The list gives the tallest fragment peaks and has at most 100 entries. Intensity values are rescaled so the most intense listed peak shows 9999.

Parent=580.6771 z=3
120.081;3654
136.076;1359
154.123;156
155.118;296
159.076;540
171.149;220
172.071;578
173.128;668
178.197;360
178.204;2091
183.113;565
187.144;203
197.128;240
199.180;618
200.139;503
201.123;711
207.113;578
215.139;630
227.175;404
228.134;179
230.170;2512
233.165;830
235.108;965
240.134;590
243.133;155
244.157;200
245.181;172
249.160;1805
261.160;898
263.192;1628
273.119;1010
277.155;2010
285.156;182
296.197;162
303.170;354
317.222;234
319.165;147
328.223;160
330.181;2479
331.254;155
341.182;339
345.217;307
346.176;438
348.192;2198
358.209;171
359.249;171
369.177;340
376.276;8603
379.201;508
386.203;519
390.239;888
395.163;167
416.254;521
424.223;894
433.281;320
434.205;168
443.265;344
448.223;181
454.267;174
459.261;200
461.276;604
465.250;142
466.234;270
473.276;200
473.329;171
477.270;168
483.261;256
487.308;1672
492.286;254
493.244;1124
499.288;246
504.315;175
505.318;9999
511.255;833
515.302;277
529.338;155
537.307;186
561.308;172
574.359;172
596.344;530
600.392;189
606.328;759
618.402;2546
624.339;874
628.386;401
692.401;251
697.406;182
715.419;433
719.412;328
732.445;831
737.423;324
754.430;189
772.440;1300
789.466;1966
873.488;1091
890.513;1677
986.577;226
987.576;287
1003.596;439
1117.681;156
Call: LSFLYLITGNLEK(tmt), 99%
Mods: a TMT 6/10/11-plex tag on K13; Mass error: +1.3 ppm; Explained intensity: 81%; Precursor neutral mass: 1739.009 Da
Fragment assignments: 120.08 [imm. F], 136.08 [imm. Y], 159.08 [int(TG)], 172.07 [int(GN)], 173.13 [a2+], 183.11 [b2-H2O+], 187.14 [int(IT-CO)], 197.13 [int(IT-H2O)], 199.18 [int(LI-CO)], 200.14 [int(NL-CO)], 201.12 [b2+], 207.11 [int(SF-CO)], 215.14 [int(IT)], 227.18 [int(LI)], 228.13 [int(NL)], 230.17 [intact tag], 233.17 [int(FL-CO)], 235.11 [int(SF)], 243.13 [int(LE)], 244.16 [y2-H2O++], 249.16 [int(LY-CO)], 261.16 [int(FL)], 273.12 [int(TGN)], 277.16 [int(LY)], 285.16 [int(GNL)], 328.22 [int(LIT)], 330.18 [b3-H2O+], 348.19 [b3+], 358.21 [y4-NH3++], 359.25 [y1-NH3+], 376.28 [y1+], 386.20 [int(ITGN)], 390.24 [int(LYL)], 424.22 [int(FLY)], 433.28 [a4+], 443.27 [b4-H2O+], 461.28 [b4+], 487.31 [y2-H2O+], 505.32 [y2+], 511.26 [int(SFLY)], 537.31 [int(FLYL)], 596.34 [a5+], 600.39 [y3-H2O+], 606.33 [b5-H2O+], 618.40 [y3+], 624.34 [b5+], 715.42 [y4-NH3+], 719.41 [b6-H2O+], 732.45 [y4+], 737.42 [b6+], 772.44 [y5-NH3+], 789.47 [y5+], 873.49 [y6-NH3+], 890.51 [y6+], 986.58 [y7-NH3+], 1003.60 [y7+]

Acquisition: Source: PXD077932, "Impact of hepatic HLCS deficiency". Sample origin: Mus musculus. Recorded for this sample: run type: fraction series; material: liver; genotype: Hlcs floxed; time: 24 h fasted; tmt mix: eGFP-injected control and iCre-injected Hlcs liver knockout; fraction: 24. Proteolysis was carried out with trypsin. Note that the data were acquired on Orbitrap Fusion Lumos with HCD fragmentation.